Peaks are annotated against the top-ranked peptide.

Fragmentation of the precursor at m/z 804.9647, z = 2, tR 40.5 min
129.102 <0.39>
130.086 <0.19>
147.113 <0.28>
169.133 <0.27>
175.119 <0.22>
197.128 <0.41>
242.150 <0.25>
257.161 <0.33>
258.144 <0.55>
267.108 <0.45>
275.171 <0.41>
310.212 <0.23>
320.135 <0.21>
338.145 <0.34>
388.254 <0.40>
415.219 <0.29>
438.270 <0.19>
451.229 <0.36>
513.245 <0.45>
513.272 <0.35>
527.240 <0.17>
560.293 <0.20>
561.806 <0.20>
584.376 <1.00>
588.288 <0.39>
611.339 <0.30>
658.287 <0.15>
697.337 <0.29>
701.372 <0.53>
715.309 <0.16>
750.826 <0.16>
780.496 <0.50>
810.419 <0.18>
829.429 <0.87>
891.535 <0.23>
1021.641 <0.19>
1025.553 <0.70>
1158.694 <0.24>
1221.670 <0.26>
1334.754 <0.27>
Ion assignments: 129.102 (y1-H2O), 130.086 (y1-NH3), 147.113 (y1), 169.133 (internal PV-CO), 197.128 (internal PV), 242.150 (internal LQ), 257.161 (y2-H2O), 258.144 (y2-NH3), 267.108 (b2), 275.171 (y2), 310.212 (internal PVI), 320.135 (b3-H2O), 338.145 (b3), 388.254 (y3), 415.219 (b7 2+), 438.270 (internal LQPV), 451.229 (b4), 560.293 (a5), 561.806 (b10 2+), 584.376 (y5), 588.288 (b5), 611.339 (b11 2+), 701.372 (b6), 780.496 (y7), 829.429 (b7), 891.535 (y8-NH3), 1021.641 (y9), 1025.553 (b9), 1158.694 (y10), 1221.670 (b11), 1334.754 (b12)
Shortlist:
1) HEALHLQPVPVIQK (prob. 99%)
PTMs: none
Monoisotopic mass: 1607.9148 Da
Mass error: +0.1 ppm
Intensity explained: 84%
Backbone bonds with an ion: 11 of 13
Precursor neutral mass: 1607.915 Da
Residues whose order the peaks leave open: H1-E2, P8-V9

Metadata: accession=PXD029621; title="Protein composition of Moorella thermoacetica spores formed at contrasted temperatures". The sample comes from Moorella thermoacetica ATCC 39073. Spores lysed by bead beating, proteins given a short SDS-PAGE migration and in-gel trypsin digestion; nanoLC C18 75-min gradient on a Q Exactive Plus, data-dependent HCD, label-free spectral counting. Conditions of this sample: strain: ATCC 39073; material: spores; treatment: sporulation at 55 °C; medium: meat liver agar; extract: total spore protein extract. Peptides were produced with trypsin as the protease. The spectra come from Exactive Plus, and fragmentation was by HCD.